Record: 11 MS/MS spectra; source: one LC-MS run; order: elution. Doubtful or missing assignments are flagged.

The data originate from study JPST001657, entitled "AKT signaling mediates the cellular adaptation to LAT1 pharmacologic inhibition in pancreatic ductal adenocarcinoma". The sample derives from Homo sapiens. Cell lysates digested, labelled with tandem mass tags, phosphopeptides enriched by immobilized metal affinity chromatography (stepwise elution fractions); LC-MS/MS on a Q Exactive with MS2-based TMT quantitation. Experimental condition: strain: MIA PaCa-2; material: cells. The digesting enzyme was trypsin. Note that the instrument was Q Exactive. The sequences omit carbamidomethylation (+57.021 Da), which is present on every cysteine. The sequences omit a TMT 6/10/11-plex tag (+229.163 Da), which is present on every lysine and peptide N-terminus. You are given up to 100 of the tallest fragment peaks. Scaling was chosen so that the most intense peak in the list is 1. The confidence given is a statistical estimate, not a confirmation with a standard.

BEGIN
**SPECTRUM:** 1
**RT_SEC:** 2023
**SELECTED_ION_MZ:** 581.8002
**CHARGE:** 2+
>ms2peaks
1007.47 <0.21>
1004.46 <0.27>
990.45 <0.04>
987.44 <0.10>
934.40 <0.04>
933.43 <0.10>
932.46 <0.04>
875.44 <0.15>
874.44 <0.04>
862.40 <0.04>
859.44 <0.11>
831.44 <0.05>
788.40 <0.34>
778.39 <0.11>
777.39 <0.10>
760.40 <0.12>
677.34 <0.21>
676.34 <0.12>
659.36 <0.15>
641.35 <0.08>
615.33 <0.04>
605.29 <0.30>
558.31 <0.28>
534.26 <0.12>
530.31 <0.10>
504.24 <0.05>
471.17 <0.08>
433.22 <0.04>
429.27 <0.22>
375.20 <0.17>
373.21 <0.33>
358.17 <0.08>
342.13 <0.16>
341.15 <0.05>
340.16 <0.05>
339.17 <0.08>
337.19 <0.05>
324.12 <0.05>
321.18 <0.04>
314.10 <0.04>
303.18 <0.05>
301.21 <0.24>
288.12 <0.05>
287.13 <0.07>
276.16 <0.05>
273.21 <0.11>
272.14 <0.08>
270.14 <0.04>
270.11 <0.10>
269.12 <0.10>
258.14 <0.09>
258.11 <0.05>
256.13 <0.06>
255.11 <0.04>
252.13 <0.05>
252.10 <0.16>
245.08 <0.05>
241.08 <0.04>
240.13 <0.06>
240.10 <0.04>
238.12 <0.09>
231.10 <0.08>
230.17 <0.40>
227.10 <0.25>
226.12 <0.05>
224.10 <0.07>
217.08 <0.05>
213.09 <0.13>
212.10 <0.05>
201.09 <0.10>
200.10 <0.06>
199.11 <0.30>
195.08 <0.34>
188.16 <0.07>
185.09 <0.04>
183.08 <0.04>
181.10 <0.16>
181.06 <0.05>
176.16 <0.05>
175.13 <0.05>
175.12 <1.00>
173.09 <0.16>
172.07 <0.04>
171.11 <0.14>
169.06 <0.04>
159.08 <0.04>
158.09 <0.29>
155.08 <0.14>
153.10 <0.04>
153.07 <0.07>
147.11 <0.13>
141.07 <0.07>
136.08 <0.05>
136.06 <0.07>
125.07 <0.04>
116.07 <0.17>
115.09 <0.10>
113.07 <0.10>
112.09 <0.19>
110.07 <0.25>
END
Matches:
#1 AQETEAER	99%
Protein match: Nesprin-2 (SYNE2, Q8WXH0); Residues whose order the peaks leave open: none
Fragment assignments: R-NH3 immonium 112.09 | y1-NH3 158.09 | y1 175.12 | intact tag 230.17 | a1 273.21 | y2-NH3 287.13 | b1 301.21 | y3-NH3 358.17 | y3 375.20 | b2 429.27 | y4 504.24 | a3 530.31 | b3 558.31 | y5 605.29 | b4-H2O 641.35 | b4 659.36 | a5 760.40 | b5 788.40 | a6 831.44 | b6 859.44 | y7 862.40

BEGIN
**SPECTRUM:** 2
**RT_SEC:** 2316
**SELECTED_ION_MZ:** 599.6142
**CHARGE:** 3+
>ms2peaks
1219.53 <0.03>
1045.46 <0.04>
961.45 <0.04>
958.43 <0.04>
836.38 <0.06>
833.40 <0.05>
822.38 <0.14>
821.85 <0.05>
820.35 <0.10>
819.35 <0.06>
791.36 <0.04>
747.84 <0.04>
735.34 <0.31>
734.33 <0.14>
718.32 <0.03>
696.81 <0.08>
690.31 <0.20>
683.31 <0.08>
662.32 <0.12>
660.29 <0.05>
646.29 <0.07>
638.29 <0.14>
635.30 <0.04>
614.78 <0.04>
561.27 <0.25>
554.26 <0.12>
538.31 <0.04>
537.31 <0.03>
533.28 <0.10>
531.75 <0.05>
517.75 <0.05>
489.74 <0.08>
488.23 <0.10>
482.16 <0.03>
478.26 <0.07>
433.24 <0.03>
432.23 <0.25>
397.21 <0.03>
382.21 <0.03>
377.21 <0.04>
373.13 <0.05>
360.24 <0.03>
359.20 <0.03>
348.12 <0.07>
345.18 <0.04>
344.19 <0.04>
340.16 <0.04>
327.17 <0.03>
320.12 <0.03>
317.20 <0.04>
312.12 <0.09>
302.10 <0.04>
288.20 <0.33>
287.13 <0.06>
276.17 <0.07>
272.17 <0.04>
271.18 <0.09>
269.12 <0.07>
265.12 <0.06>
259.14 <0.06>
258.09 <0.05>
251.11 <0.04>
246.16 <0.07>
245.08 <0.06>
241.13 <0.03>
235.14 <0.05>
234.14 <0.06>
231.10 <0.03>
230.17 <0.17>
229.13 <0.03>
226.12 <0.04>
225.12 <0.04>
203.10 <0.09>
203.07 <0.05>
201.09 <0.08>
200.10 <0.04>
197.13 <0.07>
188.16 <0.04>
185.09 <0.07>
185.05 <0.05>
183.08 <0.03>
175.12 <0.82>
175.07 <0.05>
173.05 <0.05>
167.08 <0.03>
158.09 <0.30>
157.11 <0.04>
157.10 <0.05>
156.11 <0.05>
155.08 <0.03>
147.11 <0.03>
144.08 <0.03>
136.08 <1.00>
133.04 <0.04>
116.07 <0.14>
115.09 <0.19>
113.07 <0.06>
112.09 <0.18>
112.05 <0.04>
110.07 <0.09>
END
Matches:
#1 SDEEERSPCTTTR	99%
Protein match: Tumor necrosis factor receptor superfamily member 10A (TNFRSF10A, O00220); Residues whose order the peaks leave open: none
Fragment assignments: R-NH3 immonium 112.09 | C(cam) immonium 133.04 | y1-H2O 157.11 | y1-NH3 158.09 | y1 175.12 | intact tag 230.17 | y2-NH3 259.14 | y2 276.17 | b1 317.20 | y3-H2O 359.20 | y3 377.21 | b2 432.23 | y4 478.26 | b6^2+ 488.23 | y8^2+ 489.74 | b7^2+ 531.75 | a3 533.28 | y9^2+ 554.26 | b3 561.27 | y5 638.29 | b9^2+ 660.29 | a4 662.32 | y11^2+ 683.31 | b4 690.31 | y6-NH3 718.32 | y6 735.34 | a5 791.36 | b5 819.35 | y7 822.38 | b6-NH3 958.43 | y8-NH3 961.45 | b7-NH3 1045.46 | y10-NH3 1219.53

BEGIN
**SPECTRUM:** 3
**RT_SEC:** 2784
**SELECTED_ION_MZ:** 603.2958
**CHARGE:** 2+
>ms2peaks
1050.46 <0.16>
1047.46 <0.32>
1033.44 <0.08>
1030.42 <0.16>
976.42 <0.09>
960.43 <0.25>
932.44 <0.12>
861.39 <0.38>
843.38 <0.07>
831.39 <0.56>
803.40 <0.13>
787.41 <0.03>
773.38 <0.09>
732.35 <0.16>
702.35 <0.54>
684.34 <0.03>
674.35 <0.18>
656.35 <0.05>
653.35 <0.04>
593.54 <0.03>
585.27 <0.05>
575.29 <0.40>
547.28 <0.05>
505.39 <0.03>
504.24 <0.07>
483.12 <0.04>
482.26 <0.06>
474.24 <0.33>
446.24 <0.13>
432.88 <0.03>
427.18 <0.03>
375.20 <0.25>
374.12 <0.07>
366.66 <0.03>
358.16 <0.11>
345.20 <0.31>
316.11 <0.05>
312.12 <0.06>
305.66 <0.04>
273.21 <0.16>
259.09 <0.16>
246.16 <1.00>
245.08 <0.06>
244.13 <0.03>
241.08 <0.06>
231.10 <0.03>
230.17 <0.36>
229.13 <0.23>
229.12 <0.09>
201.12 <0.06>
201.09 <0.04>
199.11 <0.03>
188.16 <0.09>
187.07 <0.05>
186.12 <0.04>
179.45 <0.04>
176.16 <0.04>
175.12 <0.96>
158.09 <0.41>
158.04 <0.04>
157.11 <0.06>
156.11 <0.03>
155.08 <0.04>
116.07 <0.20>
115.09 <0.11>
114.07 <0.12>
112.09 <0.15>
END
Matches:
#1 DEEVEEAR	99%
Protein match: Unconventional myosin-XVIIIa (MYO18A, Q92614); Residues whose order the peaks leave open: E3-V4
Fragment assignments: R-NH3 immonium 112.09 | y1-H2O 157.11 | y1-NH3 158.09 | y1 175.12 | internal-EA 201.09 | internal-EV-CO 201.12 | internal-EV 229.12 | y2-NH3 229.13 | intact tag 230.17 | internal-EE-CO 231.10 | internal-EE-H2O 241.08 | y2 246.16 | internal-EE 259.09 | b1 345.20 | internal-EEV 358.16 | y3 375.20 | a2 446.24 | b2 474.24 | y4 504.24 | a3 575.29 | b3-H2O 585.27 | a4 674.35 | b4-H2O 684.34 | b4 702.35 | y6 732.35 | a5 803.40 | b5 831.39 | y7-H2O 843.38 | y7 861.39 | a6 932.44 | b6 960.43

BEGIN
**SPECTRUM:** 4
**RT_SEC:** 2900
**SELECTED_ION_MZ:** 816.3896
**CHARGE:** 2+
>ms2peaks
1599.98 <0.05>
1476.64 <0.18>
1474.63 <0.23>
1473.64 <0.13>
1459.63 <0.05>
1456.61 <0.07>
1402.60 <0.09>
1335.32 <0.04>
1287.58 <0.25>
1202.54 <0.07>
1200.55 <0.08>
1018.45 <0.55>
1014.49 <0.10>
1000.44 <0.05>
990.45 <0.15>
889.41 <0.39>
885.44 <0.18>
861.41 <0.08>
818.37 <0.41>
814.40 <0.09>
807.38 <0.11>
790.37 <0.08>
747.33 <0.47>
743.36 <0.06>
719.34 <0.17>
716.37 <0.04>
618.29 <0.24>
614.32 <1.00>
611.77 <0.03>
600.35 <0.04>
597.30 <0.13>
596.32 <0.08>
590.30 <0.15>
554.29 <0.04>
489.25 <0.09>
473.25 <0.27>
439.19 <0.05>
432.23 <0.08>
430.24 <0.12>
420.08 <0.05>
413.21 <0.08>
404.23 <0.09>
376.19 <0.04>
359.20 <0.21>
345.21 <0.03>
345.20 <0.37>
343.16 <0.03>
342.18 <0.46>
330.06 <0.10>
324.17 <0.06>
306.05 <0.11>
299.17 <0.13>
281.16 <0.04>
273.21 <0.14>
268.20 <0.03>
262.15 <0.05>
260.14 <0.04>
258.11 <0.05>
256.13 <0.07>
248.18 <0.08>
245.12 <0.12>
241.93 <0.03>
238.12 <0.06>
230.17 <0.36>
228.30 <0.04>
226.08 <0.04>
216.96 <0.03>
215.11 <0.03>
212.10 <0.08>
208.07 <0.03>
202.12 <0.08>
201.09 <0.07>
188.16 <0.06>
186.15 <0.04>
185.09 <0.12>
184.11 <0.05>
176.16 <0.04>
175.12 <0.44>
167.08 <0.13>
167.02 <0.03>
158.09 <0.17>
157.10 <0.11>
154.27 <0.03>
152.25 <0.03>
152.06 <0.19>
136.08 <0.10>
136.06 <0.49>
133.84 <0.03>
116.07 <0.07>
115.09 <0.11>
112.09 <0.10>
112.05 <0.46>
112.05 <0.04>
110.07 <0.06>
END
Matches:
#1 DSGEEAAEPSAPSR	99%
Protein match: Nuclear factor NF-kappa-B p100 subunit (NFKB2, Q00653); Residues whose order the peaks leave open: P9-S10
Fragment assignments: R-NH3 immonium 112.09 | internal-PS-CO 157.10 | y1-NH3 158.09 | internal-PS-H2O 167.08 | y1 175.12 | internal-PS 185.09 | internal-EA 201.09 | intact tag 230.17 | internal-PSA-H2O 238.12 | y2-NH3 245.12 | internal-PSA 256.13 | y2 262.15 | y3-NH3 342.18 | internal-SAPS 343.16 | b1 345.20 | y3 359.20 | a2 404.23 | y4-NH3 413.21 | y4 430.24 | b2 432.23 | b3 489.25 | a4 590.30 | y6-H2O 596.32 | y6-NH3 597.30 | y6 614.32 | b4 618.29 | a5 719.34 | y7 743.36 | b5 747.33 | a6 790.37 | p-H2O^2+ 807.38 | y8 814.40 | b6 818.37 | a7 861.41 | y9 885.44 | b7 889.41 | a8 990.45 | b8-H2O 1000.44 | y10 1014.49 | b8 1018.45 | y12 1200.55 | b10 1202.54 | y13 1287.58

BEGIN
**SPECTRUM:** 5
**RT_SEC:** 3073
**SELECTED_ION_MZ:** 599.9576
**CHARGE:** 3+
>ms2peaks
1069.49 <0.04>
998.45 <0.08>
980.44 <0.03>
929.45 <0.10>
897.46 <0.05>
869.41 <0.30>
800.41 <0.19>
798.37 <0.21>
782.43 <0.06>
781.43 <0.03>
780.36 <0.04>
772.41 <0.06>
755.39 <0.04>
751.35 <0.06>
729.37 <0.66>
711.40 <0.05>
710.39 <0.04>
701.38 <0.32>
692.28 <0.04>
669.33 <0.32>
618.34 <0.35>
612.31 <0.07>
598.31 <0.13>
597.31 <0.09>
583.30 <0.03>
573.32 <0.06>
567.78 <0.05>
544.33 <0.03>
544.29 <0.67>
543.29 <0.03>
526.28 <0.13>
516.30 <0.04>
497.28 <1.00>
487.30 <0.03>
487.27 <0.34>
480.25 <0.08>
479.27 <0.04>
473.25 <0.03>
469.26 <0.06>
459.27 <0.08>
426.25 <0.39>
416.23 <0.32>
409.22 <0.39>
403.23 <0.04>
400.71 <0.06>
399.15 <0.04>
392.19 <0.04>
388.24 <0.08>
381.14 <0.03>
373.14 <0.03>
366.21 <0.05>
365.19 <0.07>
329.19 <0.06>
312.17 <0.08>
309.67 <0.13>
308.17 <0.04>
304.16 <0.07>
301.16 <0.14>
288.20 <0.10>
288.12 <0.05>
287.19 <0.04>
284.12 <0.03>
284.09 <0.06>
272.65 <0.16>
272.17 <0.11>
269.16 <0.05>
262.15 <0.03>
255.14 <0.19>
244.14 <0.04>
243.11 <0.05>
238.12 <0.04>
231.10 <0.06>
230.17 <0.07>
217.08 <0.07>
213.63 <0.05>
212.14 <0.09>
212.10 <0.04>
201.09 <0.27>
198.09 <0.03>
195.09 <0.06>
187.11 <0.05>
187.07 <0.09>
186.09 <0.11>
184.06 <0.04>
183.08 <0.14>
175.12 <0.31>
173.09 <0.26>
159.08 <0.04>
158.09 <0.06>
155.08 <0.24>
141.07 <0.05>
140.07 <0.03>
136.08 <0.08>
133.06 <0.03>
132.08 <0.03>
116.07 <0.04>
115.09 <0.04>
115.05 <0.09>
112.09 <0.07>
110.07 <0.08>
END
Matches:
#1 GEAGGQAEAEGDAPGPR	99%
Protein match: Cell growth regulator with EF hand domain protein 1 (CGREF1, Q99674); Residues whose order the peaks leave open: G5-Q6
Fragment assignments: R-NH3 immonium 112.09 | internal-GG 115.05 | internal-PG 155.08 | y1-NH3 158.09 | internal-EG-CO 159.08 | internal-EA-CO 173.09 | y1 175.12 | internal-EA-H2O 183.08 | internal-GQ 186.09 | internal-EG 187.07 | internal-EA 201.09 | y4^2+ 213.63 | intact tag 230.17 | internal-GGQ 243.11 | y2-NH3 255.14 | y2 272.17 | internal-DAP 284.12 | b1 287.19 | y3-NH3 312.17 | y3 329.19 | internal-AEGD 373.14 | a2 388.24 | y4-NH3 409.22 | b2 416.23 | y4 426.25 | a3 459.27 | b3-H2O 469.26 | y5-NH3 480.25 | b3 487.27 | y5 497.28 | a4 516.30 | b4-H2O 526.28 | b4 544.29 | b5-H2O 583.30 | y6 612.31 | y7 669.33 | a6 701.38 | b6 729.37 | a7 772.41 | y8-H2O 780.36 | y8 798.37 | b7 800.41 | y9 869.41 | b8 929.45 | y10-H2O 980.44 | y10 998.45 | y11 1069.49

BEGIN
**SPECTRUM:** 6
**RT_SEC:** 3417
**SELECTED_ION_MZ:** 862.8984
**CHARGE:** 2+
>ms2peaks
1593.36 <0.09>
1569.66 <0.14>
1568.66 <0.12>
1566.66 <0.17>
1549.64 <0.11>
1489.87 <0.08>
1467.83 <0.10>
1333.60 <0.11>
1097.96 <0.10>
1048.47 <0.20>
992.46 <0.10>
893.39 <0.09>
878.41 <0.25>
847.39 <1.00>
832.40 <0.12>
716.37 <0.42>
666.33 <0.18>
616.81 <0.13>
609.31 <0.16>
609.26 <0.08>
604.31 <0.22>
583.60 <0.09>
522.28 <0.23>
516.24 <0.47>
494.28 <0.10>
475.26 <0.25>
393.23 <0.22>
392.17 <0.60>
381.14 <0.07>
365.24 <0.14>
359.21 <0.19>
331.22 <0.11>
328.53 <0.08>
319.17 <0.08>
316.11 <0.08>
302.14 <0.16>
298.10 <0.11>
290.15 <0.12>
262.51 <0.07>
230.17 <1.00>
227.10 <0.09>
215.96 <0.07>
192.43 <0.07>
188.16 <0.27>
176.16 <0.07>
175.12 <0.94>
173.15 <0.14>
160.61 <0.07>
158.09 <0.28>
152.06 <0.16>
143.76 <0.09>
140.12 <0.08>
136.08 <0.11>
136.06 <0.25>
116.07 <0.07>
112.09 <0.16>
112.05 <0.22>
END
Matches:
#1 YESGPDGGEEGVSGR	99%
Protein match: Isoform G of Kinesin light chain 1 (KLC1, Q07866-3); Residues whose order the peaks leave open: P5-D6, G11-V12, S13-G14
Fragment assignments: R-NH3 immonium 112.09 | Y immonium 136.08 | y1-NH3 158.09 | y1 175.12 | intact tag 230.17 | internal-GEE-H2O 298.10 | y3-NH3 302.14 | internal-GEE 316.11 | y3 319.17 | a1 365.24 | b1 393.23 | y5 475.26 | a2 494.28 | b2 522.28 | y6 604.31 | b3 609.31 | b4 666.33 | y9 847.39 | b6 878.41 | b8 992.46

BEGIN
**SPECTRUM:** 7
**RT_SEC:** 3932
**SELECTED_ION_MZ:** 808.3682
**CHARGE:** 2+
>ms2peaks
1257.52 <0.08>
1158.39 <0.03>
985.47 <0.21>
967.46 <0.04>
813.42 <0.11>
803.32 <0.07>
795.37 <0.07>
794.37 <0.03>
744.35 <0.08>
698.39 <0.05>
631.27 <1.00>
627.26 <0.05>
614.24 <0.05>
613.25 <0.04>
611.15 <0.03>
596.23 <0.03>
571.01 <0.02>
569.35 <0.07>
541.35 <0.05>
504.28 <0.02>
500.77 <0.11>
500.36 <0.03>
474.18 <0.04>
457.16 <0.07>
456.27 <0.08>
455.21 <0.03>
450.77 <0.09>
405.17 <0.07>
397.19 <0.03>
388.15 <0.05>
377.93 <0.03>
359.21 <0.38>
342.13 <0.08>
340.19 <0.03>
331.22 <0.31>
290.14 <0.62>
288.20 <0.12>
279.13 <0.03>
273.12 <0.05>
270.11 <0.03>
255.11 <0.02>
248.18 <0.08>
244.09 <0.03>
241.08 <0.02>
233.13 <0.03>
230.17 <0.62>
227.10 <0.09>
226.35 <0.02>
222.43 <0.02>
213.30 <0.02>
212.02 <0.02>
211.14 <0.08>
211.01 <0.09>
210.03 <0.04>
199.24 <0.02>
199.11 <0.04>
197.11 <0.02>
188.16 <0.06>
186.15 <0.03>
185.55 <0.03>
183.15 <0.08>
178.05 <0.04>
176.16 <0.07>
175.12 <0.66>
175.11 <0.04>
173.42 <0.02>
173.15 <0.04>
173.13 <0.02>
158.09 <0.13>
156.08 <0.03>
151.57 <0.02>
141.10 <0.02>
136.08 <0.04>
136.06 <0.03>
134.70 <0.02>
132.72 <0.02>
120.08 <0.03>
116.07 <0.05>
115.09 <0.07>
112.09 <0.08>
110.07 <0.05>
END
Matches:
#1 EPLEDGDPEDDR	99%
Protein match: Periodic tryptophan protein 1 homolog (PWP1, Q13610); Residues whose order the peaks leave open: G6-D7, P8-E9
Fragment assignments: R-NH3 immonium 112.09 | y1-NH3 158.09 | y1 175.12 | internal-PL-CO 183.15 | internal-PE-CO 199.11 | internal-PL 211.14 | internal-PE 227.10 | intact tag 230.17 | internal-GDP 270.11 | y2-NH3 273.12 | y2 290.14 | a1 331.22 | internal-PLE 340.19 | internal-DPE 342.13 | b1 359.21 | y3-NH3 388.15 | y3 405.17 | internal-PLED 455.21 | b2 456.27 | internal-DPED 457.16 | a3 541.35 | b3 569.35 | y5-H2O 613.25 | y5-NH3 614.24 | internal-PLEDGD 627.26 | y5 631.27 | b4 698.39 | y7 803.32 | b5 813.42 | b7-H2O 967.46 | b7 985.47 | y11 1257.52

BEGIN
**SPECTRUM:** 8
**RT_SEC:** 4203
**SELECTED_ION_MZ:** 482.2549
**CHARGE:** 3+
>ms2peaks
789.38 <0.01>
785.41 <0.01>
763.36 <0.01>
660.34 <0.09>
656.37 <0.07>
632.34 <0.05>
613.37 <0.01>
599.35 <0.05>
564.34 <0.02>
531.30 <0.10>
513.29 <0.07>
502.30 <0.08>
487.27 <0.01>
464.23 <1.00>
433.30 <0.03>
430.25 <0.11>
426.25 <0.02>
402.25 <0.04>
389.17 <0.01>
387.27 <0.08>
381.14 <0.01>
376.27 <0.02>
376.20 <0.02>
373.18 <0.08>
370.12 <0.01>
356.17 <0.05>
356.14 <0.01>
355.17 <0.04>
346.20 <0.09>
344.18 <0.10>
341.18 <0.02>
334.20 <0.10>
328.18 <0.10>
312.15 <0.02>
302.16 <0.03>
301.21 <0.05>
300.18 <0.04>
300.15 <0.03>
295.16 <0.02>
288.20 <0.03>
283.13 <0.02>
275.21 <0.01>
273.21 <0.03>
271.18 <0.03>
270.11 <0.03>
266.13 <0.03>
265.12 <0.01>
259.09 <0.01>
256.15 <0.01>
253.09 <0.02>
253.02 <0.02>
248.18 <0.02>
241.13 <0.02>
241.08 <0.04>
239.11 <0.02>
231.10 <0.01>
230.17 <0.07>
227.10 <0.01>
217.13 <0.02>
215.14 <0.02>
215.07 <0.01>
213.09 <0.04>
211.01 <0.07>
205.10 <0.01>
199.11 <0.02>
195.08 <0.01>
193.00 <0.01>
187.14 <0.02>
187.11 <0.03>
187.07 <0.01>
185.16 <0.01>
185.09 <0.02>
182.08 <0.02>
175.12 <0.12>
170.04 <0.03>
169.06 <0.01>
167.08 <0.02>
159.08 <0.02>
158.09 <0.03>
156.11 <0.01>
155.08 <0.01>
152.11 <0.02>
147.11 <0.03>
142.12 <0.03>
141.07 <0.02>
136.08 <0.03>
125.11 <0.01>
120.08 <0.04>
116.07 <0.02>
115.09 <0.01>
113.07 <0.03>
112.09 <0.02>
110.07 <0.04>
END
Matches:
#1 AETEEGPDVLR	99%
Protein match: Protein transport protein Sec23A (SEC23A, Q15436); Residues whose order the peaks leave open: none
Fragment assignments: R-NH3 immonium 112.09 | y1-NH3 158.09 | y1 175.12 | intact tag 230.17 | internal-GPD 270.11 | y2-NH3 271.18 | a1 273.21 | y2 288.20 | y5^2+ 300.18 | b1 301.21 | internal-PDV 312.15 | internal-DVL 328.18 | y3 387.27 | a2 402.25 | b2 430.25 | y4 502.30 | b3-H2O 513.29 | b3 531.30 | y5 599.35 | a4 632.34 | y6 656.37 | b4 660.34 | y7 785.41 | b5 789.38

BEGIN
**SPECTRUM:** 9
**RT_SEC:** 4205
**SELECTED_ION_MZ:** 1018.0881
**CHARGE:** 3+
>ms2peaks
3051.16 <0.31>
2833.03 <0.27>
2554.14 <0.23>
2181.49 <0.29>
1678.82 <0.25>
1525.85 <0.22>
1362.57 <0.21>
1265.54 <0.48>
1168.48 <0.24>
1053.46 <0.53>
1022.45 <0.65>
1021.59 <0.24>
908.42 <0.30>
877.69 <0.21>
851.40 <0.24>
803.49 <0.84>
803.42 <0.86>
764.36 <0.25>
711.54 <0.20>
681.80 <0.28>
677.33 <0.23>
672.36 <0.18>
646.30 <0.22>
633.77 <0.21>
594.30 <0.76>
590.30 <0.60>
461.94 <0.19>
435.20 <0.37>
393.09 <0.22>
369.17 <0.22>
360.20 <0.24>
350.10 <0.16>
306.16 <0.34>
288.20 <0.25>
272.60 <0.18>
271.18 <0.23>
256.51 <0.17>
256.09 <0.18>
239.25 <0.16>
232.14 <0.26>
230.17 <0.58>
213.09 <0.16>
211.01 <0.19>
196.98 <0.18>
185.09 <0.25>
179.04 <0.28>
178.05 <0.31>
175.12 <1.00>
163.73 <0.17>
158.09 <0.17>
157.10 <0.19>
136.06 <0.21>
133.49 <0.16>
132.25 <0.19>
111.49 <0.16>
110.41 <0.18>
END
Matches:
#1 GTSDSSSGNVSEGES[+79.9663]PPDSQEDSFQGR	70%
#2 GTSDSSSGNVS[+79.9663]EGESPPDSQEDSFQGR	30%
Positional isomers that this scan does not fully resolve.
Protein match: PHD finger protein 10 (PHF10, Q8WUB8)
Fragment assignments (best match): y1-NH3 158.09 | y1 175.12 | intact tag 230.17 | y2 232.14 | y3 360.20 | b4 590.30 | y5 594.30 | b5 677.33 | y12^2+ 681.80 | b6 764.36 | b7 851.40 | b8 908.42 | b9 1022.45 | y9 1053.46 | y10 1168.48 | y11 1265.54 | y12 1362.57

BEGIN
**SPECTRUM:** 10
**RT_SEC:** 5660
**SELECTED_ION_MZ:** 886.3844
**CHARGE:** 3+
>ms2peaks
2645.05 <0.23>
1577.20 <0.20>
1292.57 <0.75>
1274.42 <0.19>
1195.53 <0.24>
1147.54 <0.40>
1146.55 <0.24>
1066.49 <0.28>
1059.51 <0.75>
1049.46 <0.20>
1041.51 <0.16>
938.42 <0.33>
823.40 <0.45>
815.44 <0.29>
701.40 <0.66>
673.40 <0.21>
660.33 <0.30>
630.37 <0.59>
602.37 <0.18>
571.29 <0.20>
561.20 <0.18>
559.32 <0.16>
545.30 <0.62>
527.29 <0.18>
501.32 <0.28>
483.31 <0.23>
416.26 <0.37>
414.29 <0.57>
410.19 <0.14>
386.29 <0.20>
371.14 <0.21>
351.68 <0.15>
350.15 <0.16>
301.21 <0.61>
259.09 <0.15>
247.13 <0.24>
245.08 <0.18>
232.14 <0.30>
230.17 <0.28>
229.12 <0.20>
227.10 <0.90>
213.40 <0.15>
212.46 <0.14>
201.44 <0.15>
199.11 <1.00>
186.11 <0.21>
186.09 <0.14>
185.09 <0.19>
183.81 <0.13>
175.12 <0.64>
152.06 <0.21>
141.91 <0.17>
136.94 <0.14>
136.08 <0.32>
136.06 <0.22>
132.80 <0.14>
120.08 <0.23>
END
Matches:
#1 AIS[+79.9663]EANEDPEPEQDYDEALGR	75%
#2 AISEANEDPEPEQDY[+79.9663]DEALGR	20%
Positional isomers that this scan does not fully resolve.
Protein match: Protein O-linked-mannose beta-1,2-N-acetylglucosaminyltransferase 1 (POMGNT1, Q8WZA1)
Fragment assignments (best match): Y immonium 136.08 | y1 175.12 | intact tag 230.17 | y2 232.14 | b1 301.21 | a2 386.29 | b2 414.29 | y4 416.26 | b3-H3PO4 483.31 | y5-H2O 527.29 | y5 545.30 | y6 660.33 | y7 823.40 | y8 938.42 | b8-H3PO4 1041.51 | y9-NH3 1049.46 | y9 1066.49 | y10 1195.53 | y11 1292.57

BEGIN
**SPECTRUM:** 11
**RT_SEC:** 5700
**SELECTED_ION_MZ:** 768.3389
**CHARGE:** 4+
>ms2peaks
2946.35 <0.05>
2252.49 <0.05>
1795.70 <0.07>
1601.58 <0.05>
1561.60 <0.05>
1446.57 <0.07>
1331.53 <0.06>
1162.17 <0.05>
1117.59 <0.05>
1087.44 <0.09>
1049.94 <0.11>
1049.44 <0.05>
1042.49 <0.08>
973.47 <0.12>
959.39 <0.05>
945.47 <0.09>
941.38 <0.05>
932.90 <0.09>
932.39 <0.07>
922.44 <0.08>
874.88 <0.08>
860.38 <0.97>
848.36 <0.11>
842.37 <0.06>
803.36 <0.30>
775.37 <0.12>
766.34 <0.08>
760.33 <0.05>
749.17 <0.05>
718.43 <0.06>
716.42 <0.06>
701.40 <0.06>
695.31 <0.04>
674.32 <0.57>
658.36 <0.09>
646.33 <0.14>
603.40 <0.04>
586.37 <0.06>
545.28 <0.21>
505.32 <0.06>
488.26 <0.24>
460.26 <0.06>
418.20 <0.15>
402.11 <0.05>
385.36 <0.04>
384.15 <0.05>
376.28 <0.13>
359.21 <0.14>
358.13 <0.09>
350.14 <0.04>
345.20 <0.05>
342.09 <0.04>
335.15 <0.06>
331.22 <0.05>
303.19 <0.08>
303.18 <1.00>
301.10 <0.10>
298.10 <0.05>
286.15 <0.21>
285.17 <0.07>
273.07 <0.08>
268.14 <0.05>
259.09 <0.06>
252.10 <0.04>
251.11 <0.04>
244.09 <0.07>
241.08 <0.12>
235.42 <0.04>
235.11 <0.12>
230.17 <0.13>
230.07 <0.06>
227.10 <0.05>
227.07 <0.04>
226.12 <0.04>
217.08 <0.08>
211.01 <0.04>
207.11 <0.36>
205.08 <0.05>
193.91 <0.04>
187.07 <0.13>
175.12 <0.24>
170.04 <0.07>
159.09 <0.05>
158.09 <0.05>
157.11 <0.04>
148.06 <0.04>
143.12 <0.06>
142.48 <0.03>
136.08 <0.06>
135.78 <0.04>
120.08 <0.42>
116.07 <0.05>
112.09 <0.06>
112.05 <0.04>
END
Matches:
#1 EEGEEGISFDTEEERQQWEDDQR	99%
Protein match: Pre-mRNA-splicing factor ATP-dependent RNA helicase PRP16 (DHX38, Q92620); Residues whose order the peaks leave open: S8-F9, T11-E13, E14-Q17, W18-D20
Fragment assignments: R-NH3 immonium 112.09 | F immonium 120.08 | y1-H2O 157.11 | y1-NH3 158.09 | W immonium 159.09 | y1 175.12 | internal-EG 187.07 | internal-SF-CO 207.11 | internal-DT 217.08 | intact tag 230.17 | internal-SF 235.11 | internal-EE-H2O 241.08 | internal-DQ 244.09 | internal-EE 259.09 | y2-H2O 285.17 | y2-NH3 286.15 | y2 303.18 | a1 331.22 | internal-SFD 350.14 | b1 359.21 | y3 418.20 | a2 460.26 | b2 488.26 | b3 545.28 | a4 646.33 | b4 674.32 | y10^2+ 695.31 | a5 775.37 | b5 803.36 | b6-H2O 842.37 | y6 848.36 | b6 860.38 | y13^2+ 874.88 | y14^2+ 932.39 | y14^2+ isotope 932.90 | a7 945.47 | y7-NH3 959.39 | b7 973.47 | b8-H2O 1042.49 | y16^2+ 1049.44 | y16^2+ isotope 1049.94 | y8-NH3 1087.44